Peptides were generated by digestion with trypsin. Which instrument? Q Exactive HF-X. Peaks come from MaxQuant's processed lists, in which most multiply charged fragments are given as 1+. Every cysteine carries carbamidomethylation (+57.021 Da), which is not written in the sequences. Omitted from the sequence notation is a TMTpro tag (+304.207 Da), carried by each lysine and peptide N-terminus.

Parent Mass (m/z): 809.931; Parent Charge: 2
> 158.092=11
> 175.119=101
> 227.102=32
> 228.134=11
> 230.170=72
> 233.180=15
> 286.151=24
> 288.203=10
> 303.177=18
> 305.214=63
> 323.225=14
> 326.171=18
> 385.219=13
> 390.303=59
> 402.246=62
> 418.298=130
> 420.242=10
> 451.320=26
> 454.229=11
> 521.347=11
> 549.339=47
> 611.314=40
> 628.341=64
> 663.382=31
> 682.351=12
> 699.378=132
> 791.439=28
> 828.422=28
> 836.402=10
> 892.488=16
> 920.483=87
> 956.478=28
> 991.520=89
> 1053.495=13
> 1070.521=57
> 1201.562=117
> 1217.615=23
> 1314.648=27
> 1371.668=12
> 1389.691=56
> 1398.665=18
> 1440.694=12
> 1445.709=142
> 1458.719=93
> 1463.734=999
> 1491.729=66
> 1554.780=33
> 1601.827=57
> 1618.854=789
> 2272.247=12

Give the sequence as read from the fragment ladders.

The precursor is at m/z 809.931, its charge is 2+, and its neutral mass is 1617.847 Da.

y series | from C-terminus | start H2O + H+ (19.018):
y1 175.119: +156.101 = R
y2 303.177: +128.058 = Q
y3 402.246: +99.069 = V
y5 628.341: +226.095 = tentatively E + P, order unknown
y6 699.378: +71.037 = A
y7 828.422: +129.044 = E
y8 956.478: +128.056 = Q
y9 1070.521: +114.043 = N
y10 1201.562: +131.041 = M
Gap between the last y ion and the whole peptide (MH+): 417.29 = L/I with the terminal +304.21

b series from the N-terminal end, starting value H+ (1.007):
b1 418.298: +417.291 = L/I with the terminal +304.21
b2 549.339: +131.041 = M
b3 663.382: +114.043 = N
b4 791.439: +128.057 = Q
b5 920.483: +129.044 = E
b6 991.520: +71.037 = A
b8 1217.615: +226.095 = tentatively E + P, order unknown
(MH+ - H2O) less the final b ion: 383.23 = a gap that this step does not resolve

The steps fix LMNQEA[gap 226.095]VQR, where a mass stands for residues that they leave open. Mass does not tell L from I, so L stands for either.

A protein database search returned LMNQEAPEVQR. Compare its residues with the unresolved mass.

226.095 = PE (calculated 226.095)
Calculated mass 1617.847 Da; observed 1617.847 Da.

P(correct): 0.99
Assignments:
158.092: y1-NH3
175.119: y1
286.151: y2-NH3
303.177: y2
305.214: whole tag
326.171: int(PEV)
385.219: y3-NH3
390.303: a1
402.246: y3
418.298: b1
454.229: int(PEVQ)
521.347: a2
549.339: b2
611.314: y5-NH3
628.341: y5
663.382: b3
682.351: y6-NH3
699.378: y6
791.439: b4
828.422: y7
892.488: a5
920.483: b5
956.478: y8
991.520: b6
1053.495: y9-NH3
1070.521: y9
1201.562: y10
1217.615: b8
1618.854: parent